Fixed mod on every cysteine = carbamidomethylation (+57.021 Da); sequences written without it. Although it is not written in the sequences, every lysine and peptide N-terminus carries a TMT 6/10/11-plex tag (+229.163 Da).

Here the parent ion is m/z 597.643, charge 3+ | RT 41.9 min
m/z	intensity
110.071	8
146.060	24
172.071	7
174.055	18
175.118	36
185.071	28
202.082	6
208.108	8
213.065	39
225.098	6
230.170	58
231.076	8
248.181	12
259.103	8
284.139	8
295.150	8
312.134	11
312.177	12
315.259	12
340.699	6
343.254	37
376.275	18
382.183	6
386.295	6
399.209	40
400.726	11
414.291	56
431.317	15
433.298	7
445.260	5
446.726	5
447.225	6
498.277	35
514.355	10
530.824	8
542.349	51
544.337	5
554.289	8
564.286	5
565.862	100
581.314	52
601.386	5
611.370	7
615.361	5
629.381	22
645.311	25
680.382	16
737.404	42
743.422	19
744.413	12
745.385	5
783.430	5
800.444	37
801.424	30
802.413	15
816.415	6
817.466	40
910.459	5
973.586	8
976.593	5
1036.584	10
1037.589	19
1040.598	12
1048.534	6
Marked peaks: 175.12 y1 +R; 312.18 y2 +H; 399.21 y3 +S; 498.28 y4 +V; 645.31 y5 +M[Oxidation]; 343.25 b1 +L; 414.29 b2 +A; 542.35 b3 +Q; 629.38 b4 +S; 743.42 b5 +N; 800.44 b6 +G; 295.15 y2-NH3; 382.18 y3-NH3; 581.31 y5-CH4SO; 680.38 y6-CH4SO; 737.40 y7-CH4SO; 611.37 b4-H2O; 315.26 a1; 386.30 a2; 514.36 a3; 601.39 a4; 259.10 internal SNG; 110.07 immonium H; 230.17 cleaved tag
Top hit: LAQSNGW[Trp->Kynurenin]GVM[Oxidation]VSHR (85%); or something unlisted (15%)
Mods: oxidation to kynurenine on W7 and oxidation on M10
Chemical formula: C73[13C]4H124N23[15N]O23S
Backbone bonds with an ion: 11 of 13

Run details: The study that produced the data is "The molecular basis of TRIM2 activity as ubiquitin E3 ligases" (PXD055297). Species in the dataset: Homo sapiens and Mus musculus. The protein sample was treated with trypsin for digestion. Fragment ions were generated by HCD.